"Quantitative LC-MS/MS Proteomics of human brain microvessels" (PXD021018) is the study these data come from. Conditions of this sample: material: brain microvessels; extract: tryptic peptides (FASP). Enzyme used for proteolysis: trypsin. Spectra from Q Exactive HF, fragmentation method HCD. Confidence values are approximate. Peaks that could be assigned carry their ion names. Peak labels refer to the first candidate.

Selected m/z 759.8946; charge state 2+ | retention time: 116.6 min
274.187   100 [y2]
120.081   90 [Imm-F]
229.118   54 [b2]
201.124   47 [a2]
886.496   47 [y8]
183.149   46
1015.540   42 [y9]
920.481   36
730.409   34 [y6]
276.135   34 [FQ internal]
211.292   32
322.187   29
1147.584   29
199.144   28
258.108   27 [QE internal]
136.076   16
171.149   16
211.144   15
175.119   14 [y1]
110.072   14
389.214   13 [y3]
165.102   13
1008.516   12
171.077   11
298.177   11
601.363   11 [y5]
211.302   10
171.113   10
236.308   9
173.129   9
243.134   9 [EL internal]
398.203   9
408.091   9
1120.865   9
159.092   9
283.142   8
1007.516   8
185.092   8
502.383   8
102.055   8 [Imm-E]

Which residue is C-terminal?
Residue: arginine (R).

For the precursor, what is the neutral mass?
Neutral mass: 1517.775 Da; formula: (m/z − 1.00728) × 2.

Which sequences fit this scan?
VEFQEGVELVDVR
How sure: secure, 99%

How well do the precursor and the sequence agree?
Calculation gives m/z 759.8936, hence an error of +1.4 ppm.

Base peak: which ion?
The peak at m/z 274.187 is the ion y2, which here means the last 2 residues (VR), charge 1+.